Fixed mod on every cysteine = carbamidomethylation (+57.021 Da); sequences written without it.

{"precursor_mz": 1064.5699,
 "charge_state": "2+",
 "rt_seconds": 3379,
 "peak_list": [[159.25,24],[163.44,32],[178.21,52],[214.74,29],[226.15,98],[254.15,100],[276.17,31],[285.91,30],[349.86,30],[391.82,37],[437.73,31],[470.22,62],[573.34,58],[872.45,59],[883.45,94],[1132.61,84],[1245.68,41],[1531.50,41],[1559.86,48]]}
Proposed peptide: [Delta:H(2)C(2)]-NITDVSNLIFINNAGQQIK - less likely
Peak identities: 573.34 (y5); 872.45 (y8); 1132.61 (y10); 1245.68 (y11); 1559.86 (y14); 254.15 (b2); 470.22 (b4); 883.45 (b8); 226.15 (a2)

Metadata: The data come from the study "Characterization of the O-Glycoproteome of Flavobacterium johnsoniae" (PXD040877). Source organism: Flavobacterium johnsoniae UW101. Sample conditions: strain: UW101; extract: SDS-PAGE gel bands, trypsin digest. Digestion of the proteins employed trypsin. The peptides were measured on Orbitrap Fusion Lumos.